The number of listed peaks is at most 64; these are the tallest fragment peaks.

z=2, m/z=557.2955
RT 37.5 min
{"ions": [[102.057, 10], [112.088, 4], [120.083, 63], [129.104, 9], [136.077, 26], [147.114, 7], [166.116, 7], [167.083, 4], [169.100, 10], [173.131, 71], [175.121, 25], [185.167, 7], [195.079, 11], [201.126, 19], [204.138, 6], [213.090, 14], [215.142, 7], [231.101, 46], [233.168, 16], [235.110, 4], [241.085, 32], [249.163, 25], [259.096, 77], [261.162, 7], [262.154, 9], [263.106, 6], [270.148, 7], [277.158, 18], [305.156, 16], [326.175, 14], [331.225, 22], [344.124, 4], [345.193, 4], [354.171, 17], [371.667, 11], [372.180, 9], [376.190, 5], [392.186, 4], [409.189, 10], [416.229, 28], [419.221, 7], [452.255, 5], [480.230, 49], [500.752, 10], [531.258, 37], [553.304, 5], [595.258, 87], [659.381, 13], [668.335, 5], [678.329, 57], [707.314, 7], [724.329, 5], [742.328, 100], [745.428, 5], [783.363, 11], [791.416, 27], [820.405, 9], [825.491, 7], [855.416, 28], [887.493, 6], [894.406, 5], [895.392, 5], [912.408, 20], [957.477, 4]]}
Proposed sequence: LYLDYDRR
Assignment confidence: 99%
Elemental formula: C50H76N14O15 | Mass error: +13.4 ppm | Observed mass: 1112.576 Da | Order not fixed by the main ion series: L3-Y5
Marked peaks: imm. Y (136.077) | a2 (249.163) | y1 (175.121) | y2 (331.225) | b2 (277.158) | b6 (783.363) | y7 2+ (500.752) | y6-NH3 (820.405) | y5-NH3 (707.314) | y6 2+ (419.221) | b5 (668.335) | imm. R-NH3 (112.088)
Likely also present: EEIFDAM[Oxidation]SR (2+, m/z 557.26): b2 (259.096) | y2 (262.154) | b3 (372.180) | y3 (409.189) | y4 (480.230) | y5 (595.258) | y6 (742.328) | y7 (855.416)

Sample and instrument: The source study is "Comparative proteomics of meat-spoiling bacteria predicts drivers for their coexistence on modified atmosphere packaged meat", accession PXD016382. The sample: material: bacterial cells; medium: meat simulation medium; time: exponential growth phase. Proteins were digested with trypsin. MS2 spectra: HCD, acquired on Q Exactive HF-X.